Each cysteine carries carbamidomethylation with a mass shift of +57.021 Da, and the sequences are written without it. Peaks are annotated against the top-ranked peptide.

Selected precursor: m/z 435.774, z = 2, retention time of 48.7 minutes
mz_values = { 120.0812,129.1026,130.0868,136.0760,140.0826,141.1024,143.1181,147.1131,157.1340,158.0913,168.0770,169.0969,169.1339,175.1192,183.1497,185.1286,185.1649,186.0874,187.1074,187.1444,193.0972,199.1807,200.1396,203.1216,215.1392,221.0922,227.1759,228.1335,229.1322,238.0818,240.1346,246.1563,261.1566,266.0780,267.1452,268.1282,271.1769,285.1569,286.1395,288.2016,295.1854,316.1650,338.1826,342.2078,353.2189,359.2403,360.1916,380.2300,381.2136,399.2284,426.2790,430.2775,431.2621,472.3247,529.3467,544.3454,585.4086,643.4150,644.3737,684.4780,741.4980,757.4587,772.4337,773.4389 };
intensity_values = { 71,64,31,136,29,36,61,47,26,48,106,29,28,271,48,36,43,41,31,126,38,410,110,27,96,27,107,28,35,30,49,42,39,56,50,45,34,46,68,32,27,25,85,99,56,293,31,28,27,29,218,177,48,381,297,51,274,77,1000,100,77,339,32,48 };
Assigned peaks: 157.1340 [AL-CO internal]; 158.0913 [y(1)-NH3]; 175.1192 [y(1)]; 185.1286 [AL internal]; 199.1807 [a(2)]; 227.1759 [b(2)]; 229.1322 [y(2)-NH3]; 246.1563 [y(2)]; 286.1395 [DVA internal]; 359.2403 [y(3)]; 430.2775 [y(4)]; 529.3467 [y(5)]; 644.3737 [y(6)]; 757.4587 [y(7)]
Proposed sequence: ILDVALAR
Assignment confidence: 99%
Modified residues: none; Calculated monoisotopic mass: 869.5335 Da; Share of listed intensity explained: 48%; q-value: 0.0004; Residues the ladder does not order: none

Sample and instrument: The specimen is from Moorella thermoacetica ATCC 39073. Sample conditions: strain: ATCC 39073. Enzyme used for proteolysis: trypsin. The mass spectrometer used was Orbitrap Fusion Lumos, with HCD as the fragmentation method.